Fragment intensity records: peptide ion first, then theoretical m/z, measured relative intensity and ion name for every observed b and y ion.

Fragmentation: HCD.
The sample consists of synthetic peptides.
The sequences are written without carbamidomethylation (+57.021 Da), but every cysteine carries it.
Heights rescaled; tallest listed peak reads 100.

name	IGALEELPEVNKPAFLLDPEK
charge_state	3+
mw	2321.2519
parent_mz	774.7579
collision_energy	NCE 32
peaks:
798.935 [100.0] <y14²⁺>
373.208 [93.2] <y3>
171.113 [80.1] <b2>
242.150 [78.1] <b3>
1029.562 [57.8] <y9>
147.113 [27.8] <y1>
855.477 [27.7] <y15²⁺>
984.520 [26.0] <y17²⁺>
1596.863 [24.3] <y14>
1271.699 [22.5] <y11>
613.319 [19.9] <b6>
1105.091 [14.7] <y20²⁺>
488.235 [13.8] <y4>
919.999 [12.4] <y16²⁺>
952.499 [11.4] <b9>
685.888 [11.3] <y12²⁺>
975.533 [10.4] <b18²⁺>
187.108 [9.1] <y3²⁺>
726.403 [8.8] <b7>
579.332 [8.1] <y10²⁺>
END

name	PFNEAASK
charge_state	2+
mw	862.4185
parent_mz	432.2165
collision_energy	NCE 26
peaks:
619.305 [100.0] <y6>
766.373 [96.7] <y7>
245.128 [28.7] <b2>
234.145 [13.8] <y2>
147.113 [12.4] <y1>
376.219 [11.5] <y4>
505.262 [9.6] <y5>
488.214 [8.5] <b4>
359.171 [8.4] <b3>
305.182 [7.2] <y3>
630.288 [6.5] <b6>
559.251 [5.2] <b5>
383.690 [2.7] <y7²⁺>
717.320 [2.5] <b7>
END

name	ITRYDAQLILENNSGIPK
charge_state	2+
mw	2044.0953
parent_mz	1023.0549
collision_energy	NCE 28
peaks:
244.166 [100.0] <y2>
1074.594 [25.7] <b9>
1801.944 [18.5] <b16>
649.330 [16.5] <b5>
971.516 [12.6] <y9>
1187.678 [10.9] <b10>
844.934 [10.8] <b15²⁺>
1316.721 [10.5] <b11>
961.510 [8.1] <b8>
729.389 [7.3] <y7>
848.426 [7.1] <b7>
147.113 [6.9] <y1>
1396.779 [6.2] <y13>
1084.600 [3.3] <y10>
901.476 [3.2] <b16²⁺>
1197.684 [3.2] <y11>
414.271 [2.9] <y4>
858.432 [2.8] <y8>
371.240 [2.7] <b3>
615.346 [2.1] <y6>
720.367 [2.1] <b6>
816.423 [2.0] <b14²⁺>
END

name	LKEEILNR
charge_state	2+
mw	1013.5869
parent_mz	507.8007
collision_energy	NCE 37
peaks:
773.415 [100.0] <y6>
644.373 [41.5] <y5>
175.119 [30.1] <y1>
515.330 [22.3] <y4>
451.259 [10.1] <y7²⁺>
402.246 [9.8] <y3>
901.510 [8.5] <y7>
242.186 [8.2] <b2>
371.229 [6.0] <b3>
289.162 [4.3] <y2>
END

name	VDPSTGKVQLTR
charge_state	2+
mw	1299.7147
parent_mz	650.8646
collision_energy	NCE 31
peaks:
543.817 [100.0] <y10²⁺>
601.330 [8.8] <y11²⁺>
801.494 [4.8] <y7>
1086.627 [4.2] <y10>
495.291 [4.2] <y9²⁺>
902.542 [4.0] <y8>
616.378 [4.0] <y5>
451.775 [3.2] <y8²⁺>
989.574 [2.9] <y9>
215.103 [2.5] <b2>
517.309 [2.3] <y4>
744.473 [1.4] <y6>
175.119 [1.3] <y1>
389.251 [0.9] <y3>
276.167 [0.7] <y2>
399.187 [0.4] <b4>
784.420 [0.4] <b8>
312.155 [0.3] <b3>
401.251 [0.3] <y7²⁺>
557.257 [0.2] <b6>
1201.654 [0.2] <y11>
372.740 [0.2] <y6²⁺>
685.352 [0.2] <b7>
1025.563 [0.1] <b10>
END

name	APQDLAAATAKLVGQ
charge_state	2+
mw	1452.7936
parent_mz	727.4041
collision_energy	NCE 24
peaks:
204.098 [100.0] <y2>
858.504 [82.1] <y9>
929.541 [79.7] <y10>
596.304 [74.5] <b6>
525.267 [73.6] <b5>
1250.710 [69.7] <b13>
625.859 [66.5] <b13²⁺>
787.467 [61.7] <y8>
716.430 [57.7] <y7>
576.325 [54.4] <b12²⁺>
667.341 [52.3] <b7>
691.886 [52.1] <y14²⁺>
738.378 [39.8] <b8>
412.183 [35.4] <b4>
147.076 [32.7] <y1>
1151.642 [29.0] <b12>
303.166 [28.9] <y3>
615.382 [28.1] <y6>
544.345 [23.3] <y5>
1307.732 [22.1] <b14>
1157.652 [16.6] <y12>
1042.625 [15.0] <y11>
643.359 [14.1] <y13²⁺>
839.426 [13.4] <b9>
416.250 [12.0] <y4>
654.370 [11.8] <b14²⁺>
1038.558 [11.2] <b11>
169.097 [10.4] <b2>
1285.711 [9.8] <y13>
910.463 [9.0] <b10>
297.156 [7.6] <b3>
519.783 [5.8] <b11²⁺>
END

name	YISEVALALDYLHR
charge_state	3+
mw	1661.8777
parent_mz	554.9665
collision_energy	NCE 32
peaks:
887.473 [100.0] <y7>
816.436 [54.6] <y6>
703.352 [49.9] <y5>
1000.557 [43.6] <y8>
1071.595 [41.4] <y9>
588.325 [32.6] <y4>
693.872 [22.8] <y12²⁺>
277.155 [18.8] <b2>
175.119 [15.9] <y1>
312.178 [12.6] <y2>
536.301 [12.3] <y9²⁺>
444.240 [11.2] <y7²⁺>
585.835 [10.9] <y10²⁺>
425.262 [9.8] <y3>
500.782 [9.7] <y8²⁺>
1170.663 [8.5] <y10>
408.722 [4.9] <y6²⁺>
663.335 [4.9] <b6>
750.414 [3.6] <y13²⁺>
352.180 [2.5] <y5²⁺>
650.356 [2.1] <y11²⁺>
364.187 [2.1] <b3>
493.229 [2.1] <b4>
294.666 [1.9] <y4²⁺>
776.419 [1.9] <b7>
END

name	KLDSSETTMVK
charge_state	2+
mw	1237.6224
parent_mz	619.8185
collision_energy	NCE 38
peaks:
147.113 [100.0] <y1>
997.451 [56.8] <y9>
246.181 [51.3] <y2>
377.222 [34.0] <y3>
579.317 [33.7] <y5>
862.415 [33.0] <b8>
660.320 [23.3] <b6>
882.424 [23.3] <y8>
1110.535 [23.1] <y10>
993.456 [22.7] <b9>
478.269 [21.8] <y4>
357.213 [18.4] <b3>
761.368 [16.5] <b7>
END